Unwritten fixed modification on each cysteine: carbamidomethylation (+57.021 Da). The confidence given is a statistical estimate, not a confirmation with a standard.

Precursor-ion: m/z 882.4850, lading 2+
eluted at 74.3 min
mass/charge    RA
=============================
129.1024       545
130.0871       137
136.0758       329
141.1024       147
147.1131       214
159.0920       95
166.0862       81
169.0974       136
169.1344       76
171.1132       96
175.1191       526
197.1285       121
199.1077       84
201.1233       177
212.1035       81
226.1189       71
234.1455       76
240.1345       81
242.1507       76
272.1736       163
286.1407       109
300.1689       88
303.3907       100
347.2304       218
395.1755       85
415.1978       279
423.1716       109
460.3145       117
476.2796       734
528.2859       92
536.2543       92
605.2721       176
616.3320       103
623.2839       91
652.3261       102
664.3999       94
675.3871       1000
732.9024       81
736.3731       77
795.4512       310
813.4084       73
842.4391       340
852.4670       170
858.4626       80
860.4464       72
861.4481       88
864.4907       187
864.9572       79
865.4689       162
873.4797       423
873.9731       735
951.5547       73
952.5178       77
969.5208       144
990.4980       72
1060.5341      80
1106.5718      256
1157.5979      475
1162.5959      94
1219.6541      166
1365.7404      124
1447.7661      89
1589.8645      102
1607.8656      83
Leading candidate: IWDILGDRPSLVHSR (confident, 99%)
Modified residues: none
Monoisotopic mass: 1762.9479 Da
Matched intensity: 51%
Cleavages seen: 7 of 14
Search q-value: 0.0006
Protein's organism: Homo sapiens
Residues whose order the peaks leave open: I1-W2, L5-D7, P9-V12, H13-S14
Annotated peaks:
- 175.12: y1
- 795.45: y7
- 951.55: y8
- 476.28: y8++
- 675.39: y12++
- 732.90: y13++
- 300.17: b2
- 415.20: b3
- 528.29: b4
- 813.41: b7
- 969.52: b8
- 1365.74: b12
- 1589.86: b14
- 1106.57: y10-NH3
- 1219.65: y11-NH3
- 1447.77: y13-NH3
- 272.17: a2
- 873.48: p-H2O++
- 873.97: p-NH3++
- 171.11: internal LG
- 201.12: internal SL
- 286.14: internal LGD
- 159.09: imm W

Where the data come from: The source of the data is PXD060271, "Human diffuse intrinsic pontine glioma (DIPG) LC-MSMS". The sample is from Homo sapiens. Conditions of this sample: material: cells; extract: anti-Flag immunoprecipitation. The protein sample was treated with trypsin for digestion. For these measurements the instrument was Q Exactive HF and fragmentation was done by HCD.